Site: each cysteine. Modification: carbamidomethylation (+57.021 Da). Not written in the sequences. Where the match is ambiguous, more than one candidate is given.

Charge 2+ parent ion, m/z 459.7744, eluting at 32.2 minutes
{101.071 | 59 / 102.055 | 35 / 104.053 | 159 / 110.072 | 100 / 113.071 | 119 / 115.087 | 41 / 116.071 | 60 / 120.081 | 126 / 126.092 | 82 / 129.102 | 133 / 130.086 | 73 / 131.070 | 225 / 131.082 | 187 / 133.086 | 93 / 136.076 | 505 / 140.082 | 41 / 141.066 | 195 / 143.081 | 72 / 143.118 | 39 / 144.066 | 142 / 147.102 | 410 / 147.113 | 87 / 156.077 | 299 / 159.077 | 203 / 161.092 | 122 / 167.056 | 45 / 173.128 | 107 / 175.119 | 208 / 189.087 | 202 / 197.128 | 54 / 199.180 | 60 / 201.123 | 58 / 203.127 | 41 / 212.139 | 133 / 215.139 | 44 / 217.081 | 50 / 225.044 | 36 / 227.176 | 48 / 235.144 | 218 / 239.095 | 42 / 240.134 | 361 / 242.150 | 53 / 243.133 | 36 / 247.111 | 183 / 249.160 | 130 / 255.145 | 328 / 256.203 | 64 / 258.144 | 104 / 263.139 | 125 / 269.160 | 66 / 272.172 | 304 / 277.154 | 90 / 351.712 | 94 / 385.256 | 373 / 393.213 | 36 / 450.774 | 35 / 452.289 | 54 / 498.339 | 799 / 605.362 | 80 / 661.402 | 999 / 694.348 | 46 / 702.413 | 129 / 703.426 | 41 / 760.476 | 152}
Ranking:
  GTVYIIPR	0.99
Mods: none
Molecular formula: C43H71N11O11
Calculated mass: 917.5335 Da
Matched intensity: 58%
Bonds covered: 6 of 7
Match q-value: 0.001
Order not fixed by the main ion series: G1-T2
Annotation:
- 131.082: a2
- 136.076: Imm-Y
- 141.066: b2-H2O
- 159.077: b2
- 173.128: int(TV-CO)
- 175.119: y1
- 199.180: int(II-CO)
- 201.123: int(TV)
- 227.176: int(II)
- 235.144: int(VY-CO)
- 240.134: b3-H2O
- 249.160: int(YI-CO)
- 255.145: y2-NH3
- 258.144: b3
- 263.139: int(VY)
- 272.172: y2
- 277.154: int(YI)
- 385.256: y3
- 450.774: prec-H2O++
- 498.339: y4
- 661.402: y5
- 760.476: y6

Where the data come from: Protein digestion was performed with trypsin. The fragmentation method was HCD, and the measurements were made on Q Exactive HF.